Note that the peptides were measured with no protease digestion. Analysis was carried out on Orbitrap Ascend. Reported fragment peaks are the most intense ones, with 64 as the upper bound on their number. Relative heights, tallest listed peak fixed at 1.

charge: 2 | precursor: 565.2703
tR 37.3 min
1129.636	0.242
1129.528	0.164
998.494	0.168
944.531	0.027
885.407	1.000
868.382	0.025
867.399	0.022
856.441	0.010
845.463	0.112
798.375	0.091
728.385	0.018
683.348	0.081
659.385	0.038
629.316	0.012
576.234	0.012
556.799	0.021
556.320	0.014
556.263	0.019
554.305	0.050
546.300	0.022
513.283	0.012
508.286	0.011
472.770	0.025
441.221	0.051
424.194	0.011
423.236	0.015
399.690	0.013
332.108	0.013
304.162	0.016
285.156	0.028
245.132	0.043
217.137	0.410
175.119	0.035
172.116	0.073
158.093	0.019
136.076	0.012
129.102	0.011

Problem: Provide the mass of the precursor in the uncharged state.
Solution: First m/z − 1.00728, then × 2: 1128.526 Da.

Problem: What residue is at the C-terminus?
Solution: Arginine, symbol R.

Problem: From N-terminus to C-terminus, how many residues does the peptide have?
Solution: Its length is 9 residues.

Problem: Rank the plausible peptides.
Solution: MISDEIHER
Confidence in the match: high, 99%
Other contenders: none close

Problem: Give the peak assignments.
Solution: y1-NH3 (158.09), y1 (175.12), a2 (217.14), b2 (245.13), y2 (304.16), int SDE (332.11), y6^2 (399.69), y3-NH3 (424.19), y3 (441.22), y4 (554.31), p-H2O^2 (556.26), b5 (576.23), y5 (683.35), y6 (798.38), y7-H2O (867.40), y7-NH3 (868.38), y7 (885.41), y8 (998.49), p (1129.53)

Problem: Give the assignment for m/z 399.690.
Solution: The ion y6^2 gives the peak at m/z 399.690; it corresponds to the last 6 residues (DEIHER), charge 2+.

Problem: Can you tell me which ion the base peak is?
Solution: m/z 885.407 corresponds to y7, i.e. the last 7 residues (SDEIHER), charge 1+.

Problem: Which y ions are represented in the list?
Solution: y1, y2, y3, y4, y5, y6, y7 and y8.